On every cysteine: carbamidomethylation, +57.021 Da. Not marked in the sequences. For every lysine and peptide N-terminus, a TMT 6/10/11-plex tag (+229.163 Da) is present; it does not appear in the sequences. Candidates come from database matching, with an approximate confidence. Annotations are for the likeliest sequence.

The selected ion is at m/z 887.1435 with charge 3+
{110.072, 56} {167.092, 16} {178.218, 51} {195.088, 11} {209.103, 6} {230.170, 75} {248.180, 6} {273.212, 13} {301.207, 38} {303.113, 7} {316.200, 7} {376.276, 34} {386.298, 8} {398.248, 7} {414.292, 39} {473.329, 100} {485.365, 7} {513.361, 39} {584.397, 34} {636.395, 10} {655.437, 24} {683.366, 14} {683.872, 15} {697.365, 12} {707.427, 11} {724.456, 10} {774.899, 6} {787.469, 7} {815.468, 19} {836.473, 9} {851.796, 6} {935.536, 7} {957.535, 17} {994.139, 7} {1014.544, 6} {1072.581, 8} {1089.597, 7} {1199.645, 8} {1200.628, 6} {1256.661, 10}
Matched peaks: 376.276 y1 +K, 473.329 y2 +P, 636.395 y3 +Y, 707.427 y4 +A, 836.473 y5 +E, 935.536 y6 +V, 301.207 b1 +A, 414.292 b2 +L, 513.361 b3 +V, 584.397 b4 +A, 655.437 b5 +A, 815.468 b6 +C, 957.535 b8 +AA, 1199.645 b11 +GGQ, 1256.661 b12 +G, 697.365 b13²⁺ +H, 273.212 a1, 386.298 a2, 485.365 a3, 787.469 a6, 167.092 int GH-CO, 195.088 int GH, 209.103 int HA, 303.113 int AAC, 110.072 immonium H, 230.170 whole tag
Peptide: ALVAACAAGGQGHAM(+15.99)IVEAYPK - 0.99
PTMs: oxidation on M15
Calculated mass: 2658.4028 Da
Precursor mass error: +2.2 ppm
Intensity explained: 80%
Bonds covered: 16 of 21
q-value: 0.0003
Protein match: Trifunctional enzyme subunit beta, mitochondrial (Hadhb, Q99JY0)
Position in protein: 454-475

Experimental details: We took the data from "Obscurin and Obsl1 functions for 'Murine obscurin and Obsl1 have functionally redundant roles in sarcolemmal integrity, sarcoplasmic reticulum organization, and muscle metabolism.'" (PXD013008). Sample organism: Mus musculus. Sample details: run type: fraction series; material: soleus muscle. enzyme=trypsin. Acquisition: HCD on LTQ Orbitrap Elite.